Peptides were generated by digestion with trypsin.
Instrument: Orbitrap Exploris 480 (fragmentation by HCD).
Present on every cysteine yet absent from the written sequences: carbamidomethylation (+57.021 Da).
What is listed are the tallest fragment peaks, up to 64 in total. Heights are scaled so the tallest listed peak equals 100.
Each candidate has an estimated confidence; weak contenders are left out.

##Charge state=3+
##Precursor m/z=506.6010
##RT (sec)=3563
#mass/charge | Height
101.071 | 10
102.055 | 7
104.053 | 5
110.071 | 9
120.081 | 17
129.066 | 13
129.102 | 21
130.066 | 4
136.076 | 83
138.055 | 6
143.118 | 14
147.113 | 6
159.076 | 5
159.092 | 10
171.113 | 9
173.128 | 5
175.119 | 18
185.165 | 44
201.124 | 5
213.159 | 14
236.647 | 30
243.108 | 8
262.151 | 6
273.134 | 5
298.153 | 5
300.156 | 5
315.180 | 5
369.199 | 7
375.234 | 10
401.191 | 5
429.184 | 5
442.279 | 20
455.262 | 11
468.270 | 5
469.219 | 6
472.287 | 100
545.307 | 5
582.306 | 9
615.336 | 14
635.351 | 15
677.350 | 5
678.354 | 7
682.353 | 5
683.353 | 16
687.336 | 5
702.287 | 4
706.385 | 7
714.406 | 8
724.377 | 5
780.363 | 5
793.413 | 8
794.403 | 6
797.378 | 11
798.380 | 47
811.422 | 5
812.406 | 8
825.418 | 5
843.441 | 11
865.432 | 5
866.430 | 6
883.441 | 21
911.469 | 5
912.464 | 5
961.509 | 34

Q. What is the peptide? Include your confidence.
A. AGNWKPGTAYPLSR - secure, 99%

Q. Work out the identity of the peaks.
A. 101.071: a2, 129.066: b2, 136.076: Imm-Y, 159.076: int. GT, 159.092: Imm-W, 173.128: int. LS-CO, 175.119: y1, 201.124: int. LS, 236.647: y4²⁺, 243.108: b3, 262.151: y2, 315.180: int. WK, 375.234: y3, 401.191: a4, 429.184: b4, 455.262: y4-NH3, 472.287: y4, 545.307: y10²⁺, 635.351: y5, 706.385: y6, 812.406: b8, 865.432: b9-H2O, 866.430: b9-H2O iso1, 883.441: b9, 961.509: y9

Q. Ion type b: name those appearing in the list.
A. b2, b3, b4, b8 and b9.

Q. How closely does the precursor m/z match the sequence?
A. Compared with the calculated m/z (506.6002), the error amounts to +1.7 ppm.

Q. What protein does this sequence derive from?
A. Oxidoreductase/dehydrogenase (RL4144, Q1MBQ0, Rhizobium johnstonii), residues 125 to 138; it is shared, with other genes numbering 14.